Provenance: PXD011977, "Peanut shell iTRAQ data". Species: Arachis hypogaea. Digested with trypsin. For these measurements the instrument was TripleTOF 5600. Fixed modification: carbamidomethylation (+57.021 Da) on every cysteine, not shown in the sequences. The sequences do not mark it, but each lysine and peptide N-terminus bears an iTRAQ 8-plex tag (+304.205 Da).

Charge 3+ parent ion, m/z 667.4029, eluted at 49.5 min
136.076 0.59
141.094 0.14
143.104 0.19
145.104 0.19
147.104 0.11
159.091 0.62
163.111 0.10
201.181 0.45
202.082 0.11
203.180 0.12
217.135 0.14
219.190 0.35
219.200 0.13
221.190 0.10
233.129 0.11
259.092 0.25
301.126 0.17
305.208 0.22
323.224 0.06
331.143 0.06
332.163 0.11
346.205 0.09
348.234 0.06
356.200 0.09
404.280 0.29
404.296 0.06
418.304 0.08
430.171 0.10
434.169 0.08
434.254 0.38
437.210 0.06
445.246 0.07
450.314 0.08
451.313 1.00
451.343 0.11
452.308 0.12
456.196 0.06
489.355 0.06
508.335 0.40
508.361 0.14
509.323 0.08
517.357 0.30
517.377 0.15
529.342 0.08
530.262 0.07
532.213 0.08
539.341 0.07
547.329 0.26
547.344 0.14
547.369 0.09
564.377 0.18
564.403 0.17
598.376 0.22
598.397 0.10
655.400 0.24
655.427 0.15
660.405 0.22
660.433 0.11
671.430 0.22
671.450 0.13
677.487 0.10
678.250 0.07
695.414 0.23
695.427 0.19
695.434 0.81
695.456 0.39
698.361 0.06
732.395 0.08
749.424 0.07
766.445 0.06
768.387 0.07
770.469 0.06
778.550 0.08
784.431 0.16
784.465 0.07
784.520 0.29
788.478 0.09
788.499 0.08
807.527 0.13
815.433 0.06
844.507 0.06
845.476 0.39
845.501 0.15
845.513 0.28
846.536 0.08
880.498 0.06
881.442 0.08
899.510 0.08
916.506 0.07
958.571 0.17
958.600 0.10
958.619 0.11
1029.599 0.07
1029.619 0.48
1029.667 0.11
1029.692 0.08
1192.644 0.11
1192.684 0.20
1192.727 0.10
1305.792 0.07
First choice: ELIQGLAYIPFK (0.99)
Formula: C82[13C]14H154N20[15N]2O23 | Calculated mass: 1999.1968 Da | Precursor mass error: -4.9 ppm | Matched intensity: 26% | Bond coverage: 11 of 11 | Order taken from the database: none
Assignments: imm(Y) = 136.076 | b1 = 434.254 | internal AYIP = 445.246 | y1 = 451.313 | b2 = 547.344 | y2 = 598.397 | b3 = 660.433 | y3 = 695.434 | b4-H2O = 770.469 | b4 = 788.478 | b5 = 845.501 | b6 = 958.600 | b7 = 1029.619 | b8 = 1192.684 | b9 = 1305.792